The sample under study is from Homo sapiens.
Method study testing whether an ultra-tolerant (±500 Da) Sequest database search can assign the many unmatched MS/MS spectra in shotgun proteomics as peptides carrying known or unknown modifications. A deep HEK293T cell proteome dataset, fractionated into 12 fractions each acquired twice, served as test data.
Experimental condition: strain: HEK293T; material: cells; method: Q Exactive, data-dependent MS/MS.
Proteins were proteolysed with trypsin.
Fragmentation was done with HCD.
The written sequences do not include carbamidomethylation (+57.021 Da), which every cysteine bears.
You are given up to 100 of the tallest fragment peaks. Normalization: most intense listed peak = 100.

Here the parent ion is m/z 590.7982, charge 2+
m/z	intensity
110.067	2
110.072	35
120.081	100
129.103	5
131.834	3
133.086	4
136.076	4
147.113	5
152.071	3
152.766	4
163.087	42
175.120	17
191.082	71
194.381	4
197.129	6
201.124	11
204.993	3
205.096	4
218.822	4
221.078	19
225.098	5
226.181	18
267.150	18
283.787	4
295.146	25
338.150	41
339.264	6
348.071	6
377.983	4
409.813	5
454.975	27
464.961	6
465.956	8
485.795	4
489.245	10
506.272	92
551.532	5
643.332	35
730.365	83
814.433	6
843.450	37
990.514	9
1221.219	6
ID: (carb)-FFLSHPAYR, probability 99%
Calculated monoisotopic mass: 1179.5825 Da | Bonds covered: 6 of 8 | Stretches of unproven order: P6-Y8
Peak assignments:
  120.081 F immonium
  506.272 y4
  730.365 y6
  191.082 b1
  163.087 a1
  338.150 b2
  843.450 y7
  110.072 H immonium
  643.332 y5
  175.120 y1
  201.124 LS internal
  489.245 y4-NH3
  990.514 y8
  225.098 SH internal
  136.076 Y immonium